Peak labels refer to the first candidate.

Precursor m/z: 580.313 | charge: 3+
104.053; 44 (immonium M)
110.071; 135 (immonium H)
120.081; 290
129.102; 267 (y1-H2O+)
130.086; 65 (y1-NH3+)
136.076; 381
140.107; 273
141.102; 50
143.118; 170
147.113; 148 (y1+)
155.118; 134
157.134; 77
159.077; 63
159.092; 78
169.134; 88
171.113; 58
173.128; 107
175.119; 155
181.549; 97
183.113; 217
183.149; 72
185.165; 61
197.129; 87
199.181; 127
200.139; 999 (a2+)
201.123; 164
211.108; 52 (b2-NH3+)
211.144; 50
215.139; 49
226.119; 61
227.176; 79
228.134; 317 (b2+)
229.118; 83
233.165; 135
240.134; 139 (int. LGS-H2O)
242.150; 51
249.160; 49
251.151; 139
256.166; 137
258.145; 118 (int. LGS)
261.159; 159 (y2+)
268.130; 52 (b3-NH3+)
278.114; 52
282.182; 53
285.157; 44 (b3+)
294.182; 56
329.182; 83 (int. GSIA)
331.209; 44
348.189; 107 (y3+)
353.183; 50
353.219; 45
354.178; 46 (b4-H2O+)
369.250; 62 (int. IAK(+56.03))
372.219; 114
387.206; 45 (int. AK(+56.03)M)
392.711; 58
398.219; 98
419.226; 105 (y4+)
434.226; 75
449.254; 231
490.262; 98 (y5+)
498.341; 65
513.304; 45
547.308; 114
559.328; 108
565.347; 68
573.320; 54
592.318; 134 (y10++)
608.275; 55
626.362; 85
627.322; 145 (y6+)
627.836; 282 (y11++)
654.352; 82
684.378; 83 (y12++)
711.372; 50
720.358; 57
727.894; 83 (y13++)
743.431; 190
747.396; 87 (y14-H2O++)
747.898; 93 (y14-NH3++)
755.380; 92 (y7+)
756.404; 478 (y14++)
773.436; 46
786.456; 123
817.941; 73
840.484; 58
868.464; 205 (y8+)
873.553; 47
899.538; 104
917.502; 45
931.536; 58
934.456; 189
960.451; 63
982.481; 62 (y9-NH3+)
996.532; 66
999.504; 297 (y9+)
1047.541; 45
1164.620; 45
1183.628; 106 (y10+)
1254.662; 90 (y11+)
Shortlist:
1. NLGSIAK(+56.03)MLQHAASNK, 0.90
Molecular formula: C74H127N23O23S | Theoretical neutral mass: 1737.9196 Da | Protein's organism: Homo sapiens | Precursor neutral mass: 1737.917 Da | Order not shown by the fragments: N1-L2

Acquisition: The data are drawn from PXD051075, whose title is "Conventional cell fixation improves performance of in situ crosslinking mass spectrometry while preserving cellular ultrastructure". Species listed for the study: Escherichia coli and Homo sapiens. Sample conditions: strain: A549; material: cells; treatment: no fixation; dose: 1 mM labeling reagent; time: 30 min labeling; medium: Ham's F-12K with 10% FBS. The proteins were cleaved with trypsin. MS instrument: Orbitrap Eclipse | fragmentation: HCD.